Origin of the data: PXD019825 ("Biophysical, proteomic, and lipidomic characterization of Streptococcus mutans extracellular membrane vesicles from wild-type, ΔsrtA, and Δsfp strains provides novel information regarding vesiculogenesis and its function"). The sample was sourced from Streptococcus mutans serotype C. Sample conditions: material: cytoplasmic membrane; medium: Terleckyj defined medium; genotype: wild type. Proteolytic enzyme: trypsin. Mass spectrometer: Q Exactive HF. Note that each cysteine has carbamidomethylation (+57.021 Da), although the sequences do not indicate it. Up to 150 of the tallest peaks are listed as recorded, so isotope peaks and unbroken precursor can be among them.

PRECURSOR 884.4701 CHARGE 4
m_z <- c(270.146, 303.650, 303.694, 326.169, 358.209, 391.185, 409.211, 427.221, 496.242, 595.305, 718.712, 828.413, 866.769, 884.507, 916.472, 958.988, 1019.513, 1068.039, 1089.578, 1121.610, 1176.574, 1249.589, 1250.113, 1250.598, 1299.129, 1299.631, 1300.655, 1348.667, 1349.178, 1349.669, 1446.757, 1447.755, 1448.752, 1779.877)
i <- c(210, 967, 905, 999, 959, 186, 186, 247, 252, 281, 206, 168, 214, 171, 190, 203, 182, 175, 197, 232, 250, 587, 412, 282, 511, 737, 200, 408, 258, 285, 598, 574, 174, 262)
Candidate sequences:
#1 ILPDITSVVVFDTAFHTTMPEVAYRYPLPNK (fairly confident)
Modified residues: none
Formula: C165H252N38O46S
Precursor error: +6.9 ppm
Share of listed intensity explained: 55%
Bond coverage: 9 of 30
Source protein: Acetate kinase (ackA, Q8DS57)
Position in protein: 136-166
Organism: Streptococcus mutans
Observed mass: 3533.851 Da
Annotation: LPD internal 326.17; y3 358.21; y16++ 958.99; y18++ 1068.04; y9 1121.61; y21++ 1249.59; y22++ 1299.13; y22++ isotope 1299.63; y23++ 1348.67; y23++ isotope 1349.18; y23++ 2nd isotope 1349.67; y12 1446.76; y12 isotope 1447.76; y12 2nd isotope 1448.75; y15 1779.88